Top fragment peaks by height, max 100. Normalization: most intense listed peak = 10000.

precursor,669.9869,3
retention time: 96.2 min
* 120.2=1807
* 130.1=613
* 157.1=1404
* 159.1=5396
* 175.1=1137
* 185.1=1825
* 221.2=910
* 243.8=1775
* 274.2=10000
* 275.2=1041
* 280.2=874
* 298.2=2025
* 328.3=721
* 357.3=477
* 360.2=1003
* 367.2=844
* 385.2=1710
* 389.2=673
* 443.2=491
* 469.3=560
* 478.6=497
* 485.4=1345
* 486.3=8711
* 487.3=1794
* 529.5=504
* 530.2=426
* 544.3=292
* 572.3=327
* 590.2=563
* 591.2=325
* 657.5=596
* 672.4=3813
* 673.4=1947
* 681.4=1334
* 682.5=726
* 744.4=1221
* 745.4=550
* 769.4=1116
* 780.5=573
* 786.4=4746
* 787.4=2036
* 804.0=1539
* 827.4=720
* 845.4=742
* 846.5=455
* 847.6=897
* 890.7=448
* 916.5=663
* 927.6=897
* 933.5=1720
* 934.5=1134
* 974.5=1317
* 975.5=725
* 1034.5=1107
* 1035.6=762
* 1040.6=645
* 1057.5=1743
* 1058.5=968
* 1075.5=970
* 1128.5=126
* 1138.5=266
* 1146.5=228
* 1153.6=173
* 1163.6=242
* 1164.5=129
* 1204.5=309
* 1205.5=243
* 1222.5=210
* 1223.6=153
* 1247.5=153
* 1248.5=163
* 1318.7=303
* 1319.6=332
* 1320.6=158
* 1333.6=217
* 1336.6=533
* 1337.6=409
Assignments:
| m/z | ion |
|---|---|
| 175.1 | y(1) +R |
| 274.2 | y(2) +V |
| 389.2 | y(3) +D |
| 486.3 | y(4) +P |
| 243.8 | y(4)^2+ |
| 672.4 | y(5) +W |
| 786.4 | y(6) +N |
| 933.5 | y(7) +F |
| 1034.5 | y(8) +T |
| 1163.6 | y(9) +E |
| 185.1 | b(2) +SP |
| 298.2 | b(3) +L |
| 385.2 | b(4) +S |
| 744.4 | b(7) +PFD |
| 845.4 | b(8) +T |
| 974.5 | b(9) +E |
| 1075.5 | b(10) +T |
| 1222.5 | b(11) +F |
| 1336.6 | b(12) +N |
| 469.3 | y(4)-NH3 |
| 769.4 | y(6)-NH3 |
| 916.5 | y(7)-NH3 |
| 1146.5 | y(9)-NH3 |
| 681.4 | y(11)-H2O^2+ |
| 280.2 | b(3)-H2O |
| 367.2 | b(4)-H2O |
| 827.4 | b(8)-H2O |
| 1057.5 | b(10)-H2O |
| 529.5 | b(10)-H2O^2+ |
| 1204.5 | b(11)-H2O |
| 1318.7 | b(12)-H2O |
| 1319.6 | b(12)-NH3 |
| 357.3 | a(4) |
| 157.1 | a(2) or y(1)-H2O |
| 120.2 | F immonium |
| 159.1 | W immonium |
| 487.3 | y(4) M+1 |
| 673.4 | y(5) M+1 |
| 745.4 | b(7) M+1 |
| 787.4 | y(6) M+1 |
| 846.5 | b(8) M+1 |
| 934.5 | y(7) M+1 |
| 975.5 | b(9) M+1 |
| 1035.6 | y(8) M+1 |
| 1058.5 | b(10)-H2O M+1 |
| 1164.5 | y(9) M+1 |
| 1205.5 | b(11)-H2O M+1 |
| 1223.6 | b(11) M+1 |
| 1320.6 | b(12)-NH3 M+1 |
| 1337.6 | b(12) M+1 |
Putative peptide: SPLSPFDTETFNWPDVR (very strong)
Chemical formula: C92H130N22O29; Precursor mass error: +0.7 ppm; Explained intensity: 82%; Bonds covered: 13 of 16; From protein: Pleckstrin homology domain-containing family G member 3 (Plekhg3, Q4VAC9); Neutral mass: 2006.939 Da; Order not fixed by the main ion series: S1-P2, P5-D7

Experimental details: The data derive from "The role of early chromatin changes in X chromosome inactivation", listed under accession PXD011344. Organism: Mus musculus. Nuclear extracts, anti-FLAG M2 magnetic bead IP, on-bead trypsin/LysC digestion, C18 StageTip desalting; nano-LC on 50 cm C18 column, 100 min gradient, Orbitrap Fusion with HCD fragmentation and ion trap MS2; label-free quantification. Sample details: strain: TX1072 female embryonic stem cell line or derived clone; material: embryonic stem cell nuclear extract; extract: anti-FLAG immunoprecipitation, on-bead digest. The peptides result from digestion with trypsin. The peptide ions were fragmented by HCD; the mass spectrometer was Orbitrap Fusion. The fragment scans are low resolution (about ±0.5 m/z).